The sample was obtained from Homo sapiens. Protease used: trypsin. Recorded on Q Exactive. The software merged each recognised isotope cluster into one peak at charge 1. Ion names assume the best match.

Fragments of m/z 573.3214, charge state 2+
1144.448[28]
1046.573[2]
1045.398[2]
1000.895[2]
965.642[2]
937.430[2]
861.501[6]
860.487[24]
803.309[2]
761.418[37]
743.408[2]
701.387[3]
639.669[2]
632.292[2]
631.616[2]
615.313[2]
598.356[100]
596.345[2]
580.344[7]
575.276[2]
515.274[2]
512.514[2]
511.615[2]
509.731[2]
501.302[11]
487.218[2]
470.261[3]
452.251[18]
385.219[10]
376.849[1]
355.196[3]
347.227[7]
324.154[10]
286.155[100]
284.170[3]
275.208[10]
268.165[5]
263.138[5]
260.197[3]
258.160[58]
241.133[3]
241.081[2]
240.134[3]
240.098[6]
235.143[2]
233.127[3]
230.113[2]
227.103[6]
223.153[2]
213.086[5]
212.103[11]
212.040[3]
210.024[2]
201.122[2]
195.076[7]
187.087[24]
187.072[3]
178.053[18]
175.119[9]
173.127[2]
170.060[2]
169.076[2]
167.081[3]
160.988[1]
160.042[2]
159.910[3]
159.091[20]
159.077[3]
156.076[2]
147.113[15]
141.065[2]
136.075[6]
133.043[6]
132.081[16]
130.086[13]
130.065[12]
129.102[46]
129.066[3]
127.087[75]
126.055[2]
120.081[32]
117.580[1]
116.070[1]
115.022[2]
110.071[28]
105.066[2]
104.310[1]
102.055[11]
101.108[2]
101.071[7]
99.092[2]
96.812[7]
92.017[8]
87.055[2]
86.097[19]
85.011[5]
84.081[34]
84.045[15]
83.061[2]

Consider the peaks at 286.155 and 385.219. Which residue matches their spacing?
The two peaks differ by 99.064; this matches valine (V), residue mass 99.068.

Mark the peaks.
84.045 is imm E-H2O | 84.081 is imm K-NH3 | 101.108 is imm K | 102.055 is imm E | 129.102 is y1-H2O | 130.086 is y1-NH3 | 136.075 is imm Y | 147.113 is y1 | 159.091 is imm W | 227.103 is internal PE | 235.143 is internal VY-CO | 258.160 is a2 | 263.138 is internal VY | 275.208 is y2 | 286.155 is b2 | 324.154 is internal PPE | 355.196 is internal PEK | 385.219 is b3 | 452.251 is internal PPEK | 487.218 is internal YPPE | 501.302 is y4 | 515.274 is y8-NH3^2 | 580.344 is y5-H2O | 598.356 is y5 | 743.408 is y6-H2O | 761.418 is y6 | 860.487 is y7 | 1046.573 is y8

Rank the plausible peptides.
VWVYPPEKK 99%

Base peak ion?
For m/z 286.155, the assignment is b2: the first 2 residues (VW), charge 1+.

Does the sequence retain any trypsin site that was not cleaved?
1, after K8.